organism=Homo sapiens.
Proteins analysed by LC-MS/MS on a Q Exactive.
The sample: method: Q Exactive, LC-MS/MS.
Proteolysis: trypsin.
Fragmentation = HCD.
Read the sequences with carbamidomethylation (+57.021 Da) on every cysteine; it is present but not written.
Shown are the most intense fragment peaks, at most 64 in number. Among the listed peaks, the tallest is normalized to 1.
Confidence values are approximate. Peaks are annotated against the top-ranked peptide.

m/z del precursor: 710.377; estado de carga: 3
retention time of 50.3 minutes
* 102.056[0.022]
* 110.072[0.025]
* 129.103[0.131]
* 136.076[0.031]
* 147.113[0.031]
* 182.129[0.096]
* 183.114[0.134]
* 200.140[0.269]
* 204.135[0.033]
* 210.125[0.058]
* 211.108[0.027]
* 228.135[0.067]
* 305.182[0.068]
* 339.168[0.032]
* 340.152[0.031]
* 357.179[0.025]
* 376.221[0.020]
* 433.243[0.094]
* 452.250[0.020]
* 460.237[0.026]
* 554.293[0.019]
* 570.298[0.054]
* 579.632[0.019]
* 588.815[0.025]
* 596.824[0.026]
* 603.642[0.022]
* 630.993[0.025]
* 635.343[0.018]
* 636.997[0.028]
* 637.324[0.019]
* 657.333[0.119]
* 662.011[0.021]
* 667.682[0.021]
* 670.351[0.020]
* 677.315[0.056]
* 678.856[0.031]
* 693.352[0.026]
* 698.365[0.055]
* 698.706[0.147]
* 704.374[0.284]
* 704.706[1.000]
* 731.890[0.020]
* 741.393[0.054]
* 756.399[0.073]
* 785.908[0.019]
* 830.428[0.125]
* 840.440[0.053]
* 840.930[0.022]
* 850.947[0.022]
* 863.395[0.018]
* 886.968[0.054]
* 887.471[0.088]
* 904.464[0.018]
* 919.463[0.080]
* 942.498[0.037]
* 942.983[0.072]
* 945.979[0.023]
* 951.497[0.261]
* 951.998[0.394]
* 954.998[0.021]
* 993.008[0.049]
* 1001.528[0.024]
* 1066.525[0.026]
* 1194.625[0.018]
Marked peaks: y1 at 147.113 | y2 at 204.135 | y3 at 305.182 | y4 at 376.221 | y5 at 433.243 | y6 at 570.298 | y7 at 657.333 | y8 at 756.399 | y9 at 919.463 | y9^2+ at 460.237 | y16^2+ at 830.428 | y17^2+ at 886.968 | y18^2+ at 951.497 | b2 at 228.135 | b3 at 357.179 | y1-H2O at 129.103 | y15-H2O^2+ at 785.908 | y18-H2O^2+ at 942.498 | y18-NH3^2+ at 942.983 | b2-H2O at 210.125 | b2-NH3 at 211.108 | b3-H2O at 339.168 | b3-NH3 at 340.152 | b4-H2O at 452.250 | b11-H2O^2+ at 596.824 | b12-NH3^2+ at 678.856 | b15-NH3^2+ at 840.440 | b17-NH3^2+ at 904.464 | a2 at 200.140 | parent-H2O^3+ at 704.374 | parent-NH3^3+ at 704.706 | immonium E at 102.056 | immonium H at 110.072 | immonium Y at 136.076 | y17^2+ isotope at 887.471 | y18^2+ isotope at 951.998
Candidate: QVEIAQREGAKYVSHGATGK (confident, 99%)
Bond coverage: 12 of 19
Organism: Homo sapiens
Precursor neutral mass: 2128.109 Da
Stretches of unproven order: Q1-V2, A5-K11